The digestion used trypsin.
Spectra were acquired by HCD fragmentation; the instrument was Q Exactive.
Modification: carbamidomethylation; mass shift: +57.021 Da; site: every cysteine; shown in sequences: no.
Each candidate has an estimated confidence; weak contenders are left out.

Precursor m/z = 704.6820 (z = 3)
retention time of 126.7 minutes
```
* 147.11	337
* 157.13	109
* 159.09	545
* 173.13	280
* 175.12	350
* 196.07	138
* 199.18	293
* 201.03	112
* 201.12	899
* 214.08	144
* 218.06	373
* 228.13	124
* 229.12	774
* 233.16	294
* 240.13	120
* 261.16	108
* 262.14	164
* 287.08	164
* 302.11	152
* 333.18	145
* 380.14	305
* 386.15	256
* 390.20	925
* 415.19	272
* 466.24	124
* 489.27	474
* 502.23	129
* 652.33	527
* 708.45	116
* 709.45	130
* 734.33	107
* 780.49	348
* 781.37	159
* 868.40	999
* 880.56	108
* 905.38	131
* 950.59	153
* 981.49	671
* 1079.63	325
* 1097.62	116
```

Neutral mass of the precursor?
Applying (m/z − 1.00728) × 3 yields 2111.024 Da.

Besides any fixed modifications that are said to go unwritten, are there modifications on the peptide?
No modifications to list.

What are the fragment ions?
147.11: y1, 262.14: y2, 333.18: y3, 390.20: y4, 489.27: y5, 652.33: y6, 781.37: y7, 868.40: y8, 981.49: y9, 218.06: b2, 905.38: b8, 287.08: b3-H2O, 386.15: b4-H2O, 173.13: SL-CO internal, 201.12: SL internal, 228.13: VGA internal, 229.12: DL internal, 302.11: WD internal, 380.14: SEY internal, 502.23: SLWD internal, 159.09: W immonium

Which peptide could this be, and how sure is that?
GCSVSLWDLLLSEYVGADK (prob. 0.99)